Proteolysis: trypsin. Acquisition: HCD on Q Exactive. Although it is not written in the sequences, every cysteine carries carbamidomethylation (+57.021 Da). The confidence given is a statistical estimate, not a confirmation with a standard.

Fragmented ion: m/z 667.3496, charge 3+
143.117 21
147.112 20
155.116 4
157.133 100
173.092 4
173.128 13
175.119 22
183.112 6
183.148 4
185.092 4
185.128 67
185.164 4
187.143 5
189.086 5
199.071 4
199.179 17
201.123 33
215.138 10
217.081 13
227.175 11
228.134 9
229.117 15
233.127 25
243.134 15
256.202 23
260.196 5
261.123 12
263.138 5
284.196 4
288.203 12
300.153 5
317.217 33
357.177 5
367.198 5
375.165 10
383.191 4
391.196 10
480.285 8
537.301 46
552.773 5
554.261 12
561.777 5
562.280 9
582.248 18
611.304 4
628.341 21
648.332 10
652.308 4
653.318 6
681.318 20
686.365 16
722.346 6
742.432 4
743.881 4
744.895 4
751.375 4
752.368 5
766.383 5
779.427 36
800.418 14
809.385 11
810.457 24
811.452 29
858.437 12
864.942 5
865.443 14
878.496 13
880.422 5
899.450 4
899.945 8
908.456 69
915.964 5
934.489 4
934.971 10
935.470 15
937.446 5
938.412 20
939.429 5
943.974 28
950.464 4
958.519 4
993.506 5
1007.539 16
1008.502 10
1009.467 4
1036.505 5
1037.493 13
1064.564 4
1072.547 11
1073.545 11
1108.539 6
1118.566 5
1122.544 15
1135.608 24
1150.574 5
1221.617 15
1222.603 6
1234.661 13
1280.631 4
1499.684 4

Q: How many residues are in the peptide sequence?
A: The peptide has 17 residues.

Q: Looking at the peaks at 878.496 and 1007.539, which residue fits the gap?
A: That is a gap of 129.043, so it matches glutamate (E) (residue mass 129.043).

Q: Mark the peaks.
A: {"y1": 147.112, "y2": 317.217, "y3": 480.285, "y4": 537.301, "y6": 779.427, "y7": 878.496, "y8": 1007.539, "y9": 1135.608, "y10": 1234.661, "y11^2": 686.365, "y12^2": 743.881, "y13^2": 800.418, "y14^2": 864.942, "y15^2": 908.456, "y16^2": 943.974, "b2": 185.128, "b7": 766.383, "b8": 865.443, "b9": 993.506, "b10": 1122.544, "b10^2": 561.777, "b11": 1221.617, "b11^2": 611.304, "y5-18": 648.332, "y9-17": 1118.566, "y15-18^2": 899.450, "y15-17^2": 899.945, "y16-18^2": 934.971, "y16-17^2": 935.470, "b4-18": 383.191, "b10-18^2": 552.773, "b14-17^2": 752.368, "a2": 157.133, "int. SE-28": 189.086, "int. SE-18": 199.071, "int. LD-28": 201.123, "int. EL-28": 215.138, "int. SE": 217.081, "int. VQ": 228.134, "int. LD": 229.117, "int. EL": 243.134, "int. LEG": 300.153, "int. VQE": 357.177, "int. GYK[Acetyl]": 391.196, "imm(K(ac))": 143.117}

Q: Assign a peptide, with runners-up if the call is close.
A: LASELDHVQEVLEGYK[Acetyl]K (85%)

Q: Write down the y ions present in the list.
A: y1, y2, y3, y4, y6, y7, y8, y9, y10, y11, y12, y13, y14, y15 and y16.

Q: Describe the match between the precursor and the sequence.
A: Against the calculated m/z of 667.3494, the error is +0.4 ppm.